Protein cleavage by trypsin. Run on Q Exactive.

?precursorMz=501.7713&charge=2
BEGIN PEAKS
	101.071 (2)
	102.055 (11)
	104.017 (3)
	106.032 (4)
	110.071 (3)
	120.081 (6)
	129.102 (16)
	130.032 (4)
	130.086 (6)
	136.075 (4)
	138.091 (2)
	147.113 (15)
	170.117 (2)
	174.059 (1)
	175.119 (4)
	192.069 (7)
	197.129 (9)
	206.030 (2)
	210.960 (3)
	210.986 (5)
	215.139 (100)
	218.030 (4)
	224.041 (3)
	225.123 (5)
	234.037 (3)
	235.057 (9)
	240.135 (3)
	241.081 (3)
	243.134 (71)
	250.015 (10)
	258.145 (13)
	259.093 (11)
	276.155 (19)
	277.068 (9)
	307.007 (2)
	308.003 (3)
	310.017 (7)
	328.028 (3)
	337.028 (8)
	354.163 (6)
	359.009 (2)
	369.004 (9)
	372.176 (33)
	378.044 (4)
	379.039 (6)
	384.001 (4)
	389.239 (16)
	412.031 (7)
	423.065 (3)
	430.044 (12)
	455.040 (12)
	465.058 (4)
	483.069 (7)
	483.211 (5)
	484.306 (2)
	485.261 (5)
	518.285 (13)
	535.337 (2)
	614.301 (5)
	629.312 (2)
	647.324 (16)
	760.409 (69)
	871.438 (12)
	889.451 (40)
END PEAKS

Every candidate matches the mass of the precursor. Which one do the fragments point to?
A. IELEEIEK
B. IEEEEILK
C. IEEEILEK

IELEEIEK, option A. The b and y ion matches total 10 for A, 5 for B and 8 for C.

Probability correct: 99%
Assigned peaks:
- 147.113: y1
- 276.155: y2
- 389.239: y3
- 518.285: y4
- 647.324: y5
- 760.409: y6
- 889.451: y7
- 243.134: b2
- 485.261: b4
- 614.301: b5
- 129.102: y1-H2O
- 130.086: y1-NH3
- 258.145: y2-H2O
- 629.312: y5-H2O
- 871.438: y7-H2O
- 225.123: b2-H2O
- 215.139: a2
- 241.081: internal EE-H2O
- 259.093: internal EE
- 354.163: internal ELE-H2O
- 372.176: internal ELE
- 102.055: immonium E